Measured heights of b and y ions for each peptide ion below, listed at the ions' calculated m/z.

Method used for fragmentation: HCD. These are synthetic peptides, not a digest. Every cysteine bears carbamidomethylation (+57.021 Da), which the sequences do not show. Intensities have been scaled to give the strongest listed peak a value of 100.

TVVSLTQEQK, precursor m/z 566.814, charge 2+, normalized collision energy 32
147.113,6.0 y1
201.123,100.0 b2
275.171,9.0 y2
300.192,9.0 b3
373.706,2.0 y6++
387.224,3.0 b4
404.214,9.0 y3
466.756,3.0 y8++
532.273,9.0 y4
633.320,32.0 y5
746.404,21.0 y6
833.436,70.0 y7
932.505,86.0 y8

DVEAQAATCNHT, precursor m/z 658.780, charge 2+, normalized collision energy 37
120.066,3.0 y1
215.103,100.0 b2
257.124,40.0 y2
344.145,59.0 b3
371.167,19.0 y3
415.182,15.0 b4
531.198,26.0 y4
632.246,40.0 y5
703.283,40.0 y6
774.320,50.0 y7
902.378,8.0 y8
973.416,25.0 y9
1102.458,10.0 y10

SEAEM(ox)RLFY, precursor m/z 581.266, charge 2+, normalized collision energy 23
182.081,50.0 y1
217.082,80.0 b2
288.119,22.0 b3
329.150,53.0 y2
360.653,5.0 b6++
417.195,25.0 b7++
437.710,2.0 y6++
442.234,2.0 y3
473.229,36.0 y7++
490.729,53.0 b8++
537.750,3.0 y8++
564.197,3.0 b5
598.335,11.0 y4
720.298,10.0 b6
745.370,27.0 y5
833.382,73.0 b7
874.413,36.0 y6
945.450,100.0 y7
980.451,52.0 b8

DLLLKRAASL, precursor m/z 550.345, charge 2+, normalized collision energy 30
132.102,12.0 y1
219.134,15.0 y2
229.118,88.0 b2
323.206,1.0 y6++
342.202,60.0 b3
370.245,2.0 b6++
379.748,28.0 y7++
405.763,1.0 b7++
436.290,100.0 y8++
441.282,13.0 b8++
455.286,7.0 b4
484.798,13.0 b9++
492.832,55.0 y9++
517.309,27.0 y5
645.404,77.0 y6
739.482,4.0 b6
758.488,91.0 y7
810.520,3.0 b7
871.572,43.0 y8
881.557,9.0 b8

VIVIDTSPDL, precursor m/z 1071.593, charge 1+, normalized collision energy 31
213.160,100.0 b2
247.129,4.0 y2
312.228,95.0 b3
344.182,99.0 y3
425.312,14.0 b4
431.214,23.0 y4
532.261,3.0 y5
540.339,12.0 b5
641.387,10.0 b6
760.372,3.0 y7